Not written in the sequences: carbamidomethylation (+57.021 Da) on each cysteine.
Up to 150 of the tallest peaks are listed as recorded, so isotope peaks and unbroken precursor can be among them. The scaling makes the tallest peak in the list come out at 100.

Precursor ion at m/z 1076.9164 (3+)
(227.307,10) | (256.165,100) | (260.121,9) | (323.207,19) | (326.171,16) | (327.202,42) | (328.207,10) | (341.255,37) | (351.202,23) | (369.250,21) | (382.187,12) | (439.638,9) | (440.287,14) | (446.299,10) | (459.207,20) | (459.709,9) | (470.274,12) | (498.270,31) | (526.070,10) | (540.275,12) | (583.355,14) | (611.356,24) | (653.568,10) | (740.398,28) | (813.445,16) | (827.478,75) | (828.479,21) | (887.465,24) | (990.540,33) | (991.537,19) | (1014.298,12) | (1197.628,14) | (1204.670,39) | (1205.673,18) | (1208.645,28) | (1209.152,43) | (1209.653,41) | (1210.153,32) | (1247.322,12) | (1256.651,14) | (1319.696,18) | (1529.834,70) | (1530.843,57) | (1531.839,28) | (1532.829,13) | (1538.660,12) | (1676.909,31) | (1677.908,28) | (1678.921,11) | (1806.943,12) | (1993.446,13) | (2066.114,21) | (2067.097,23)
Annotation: 446.299 (y4), 583.355 (y5), 827.478 (y7), 990.540 (y8), 1204.670 (y10), 1319.696 (y11), 1529.834 (y13), 1676.909 (y14), 2066.114 (y17), 1208.645 (y21^2+), 256.165 (b3), 369.250 (b4), 440.287 (b5), 813.445 (b9), 341.255 (a4), 326.171 (internal PID), 351.202 (internal PGPV), 382.187 (internal PFH), 498.270 (internal PGPVF), 611.356 (internal PGPVFI), 828.479 (y7 13C), 991.537 (y8 13C), 1205.673 (y10 13C), 1209.152 (y21^2+ 13C), 1209.653 (y21^2+ 13C2), 1210.153 (y21^2+ 13C3), 1530.843 (y13 13C), 1531.839 (y13 13C2), 1532.829 (y13 13C3), 1677.908 (y14 13C), 1678.921 (y14 13C2)
Sequences that fit: {"ALAIAQSGTPGPVFIEFPIDTLYPFHLVSK": "good"}
Modified residues: none; Chemical formula: C155H234N34O41; Theoretical neutral mass: 3227.7271 Da; Precursor mass error: +0.1 ppm; Explained intensity: 74%; Backbone bonds with an ion: 13 of 29; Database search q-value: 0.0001; Taxon: Sparus aurata; Order not fixed by the main ion series: A1-A3, Q6-T9, P10-V13, F14-E16, P18-I19, T21-L22, P24-F25, L27-K30

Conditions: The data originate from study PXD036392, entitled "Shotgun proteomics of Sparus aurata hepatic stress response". The origin of the sample is Sparus aurata. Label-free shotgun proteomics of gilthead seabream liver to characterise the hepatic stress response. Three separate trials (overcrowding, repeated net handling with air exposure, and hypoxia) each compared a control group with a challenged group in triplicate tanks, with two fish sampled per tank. Experimental condition: material: liver; trial: overcrowding; time: 54 days. Protein cleavage by trypsin. Acquisition was done on Q Exactive.